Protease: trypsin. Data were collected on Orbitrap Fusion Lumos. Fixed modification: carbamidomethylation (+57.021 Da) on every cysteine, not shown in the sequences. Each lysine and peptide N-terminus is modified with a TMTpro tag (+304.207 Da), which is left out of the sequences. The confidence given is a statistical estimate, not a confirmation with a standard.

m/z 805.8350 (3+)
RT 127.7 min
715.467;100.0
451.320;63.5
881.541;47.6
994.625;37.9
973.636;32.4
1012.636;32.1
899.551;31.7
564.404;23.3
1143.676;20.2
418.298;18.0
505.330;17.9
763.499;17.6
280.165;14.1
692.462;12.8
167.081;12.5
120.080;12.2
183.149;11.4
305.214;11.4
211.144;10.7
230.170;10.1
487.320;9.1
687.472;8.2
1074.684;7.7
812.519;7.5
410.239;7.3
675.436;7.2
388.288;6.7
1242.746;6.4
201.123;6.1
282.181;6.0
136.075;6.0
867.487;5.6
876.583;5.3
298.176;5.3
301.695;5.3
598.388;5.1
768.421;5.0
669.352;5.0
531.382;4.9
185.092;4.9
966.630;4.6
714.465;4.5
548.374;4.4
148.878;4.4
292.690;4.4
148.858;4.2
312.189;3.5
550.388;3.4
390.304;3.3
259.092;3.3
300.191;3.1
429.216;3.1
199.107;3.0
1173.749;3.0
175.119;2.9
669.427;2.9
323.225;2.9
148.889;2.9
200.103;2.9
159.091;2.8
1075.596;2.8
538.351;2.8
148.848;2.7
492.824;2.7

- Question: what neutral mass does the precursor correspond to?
  2414.483 Da, which is the difference m/z − 1.00728 multiplied by 3.

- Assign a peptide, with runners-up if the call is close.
  LSPLPSLMVVTPLAQIK
Probability correct: 99%

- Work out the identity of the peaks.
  [(451.320, "y1"), (564.404, "y2"), (692.462, "y3"), (763.499, "y4"), (876.583, "y5"), (973.636, "y6"), (487.320, "y6++"), (1074.684, "y7"), (1173.749, "y8"), (418.298, "b1"), (505.330, "b2"), (715.467, "b4"), (812.519, "b5"), (899.551, "b6"), (1012.636, "b7"), (1143.676, "b8"), (1242.746, "b9"), (675.436, "y3-NH3"), (881.541, "b6-H2O"), (994.625, "b7-H2O"), (390.304, "a1"), (687.472, "a4"), (167.081, "internal SP-H2O"), (183.149, "internal PL-CO"), (185.092, "internal SP"), (199.107, "internal TP"), (200.103, "internal AQ"), (201.123, "internal SL"), (211.144, "internal PL"), (280.165, "internal SPL-H2O"), (282.181, "internal PLA"), (298.176, "internal SPL"), (300.191, "internal VVT"), (312.189, "internal TPL"), (410.239, "internal PLAQ"), (429.216, "internal PSLM"), (305.214, "tag ion")]